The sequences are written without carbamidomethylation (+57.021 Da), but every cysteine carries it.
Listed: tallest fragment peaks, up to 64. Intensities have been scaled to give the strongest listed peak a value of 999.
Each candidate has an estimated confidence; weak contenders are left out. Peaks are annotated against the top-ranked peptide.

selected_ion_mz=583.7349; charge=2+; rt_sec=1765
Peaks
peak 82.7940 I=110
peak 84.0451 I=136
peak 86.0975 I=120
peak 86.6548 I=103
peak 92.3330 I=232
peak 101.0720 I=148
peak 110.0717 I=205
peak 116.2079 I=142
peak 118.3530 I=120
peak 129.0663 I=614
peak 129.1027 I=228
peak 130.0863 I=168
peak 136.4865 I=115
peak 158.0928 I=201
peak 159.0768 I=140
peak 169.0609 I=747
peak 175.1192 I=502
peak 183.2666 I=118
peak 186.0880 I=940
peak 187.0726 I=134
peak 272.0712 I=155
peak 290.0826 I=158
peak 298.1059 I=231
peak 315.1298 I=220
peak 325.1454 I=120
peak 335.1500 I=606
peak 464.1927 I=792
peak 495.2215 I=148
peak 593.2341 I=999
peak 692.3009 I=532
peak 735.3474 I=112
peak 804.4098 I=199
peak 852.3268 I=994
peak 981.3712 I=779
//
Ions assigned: y1 +R (175.1192), y2 +C (335.1500), y3 +E (464.1927), y4 +E (593.2341), y5 +V (692.3009), y6 +C (852.3268), y7 +E (981.3712), b2 +GQ (186.0880), b3 +E (315.1298), b2-NH3 (169.0609), b3-NH3 (298.1059), a2 (158.0928), internal-EC-H2O (272.0712), internal-EC (290.0826), imm. E-H2O (84.0451), imm. Q (101.0720)
Rank 1: GQECVEECR (confidence 0.99)
Chemical formula: C43H71N15O19S2 | Calculated monoisotopic mass: 1165.4492 Da | Matched intensity: 72% | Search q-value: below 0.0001 | Species: Mus musculus | Observed mass: 1165.455 Da | Order not fixed by the main ion series: G1-Q2

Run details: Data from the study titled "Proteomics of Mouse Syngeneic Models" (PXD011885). Organism of origin: Mus musculus. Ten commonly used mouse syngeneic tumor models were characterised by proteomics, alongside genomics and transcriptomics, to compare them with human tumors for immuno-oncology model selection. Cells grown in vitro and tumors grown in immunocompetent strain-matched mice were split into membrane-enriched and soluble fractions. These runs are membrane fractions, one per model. For digestion, trypsin was used. The instrument was Q Exactive, and the fragmentation method was HCD.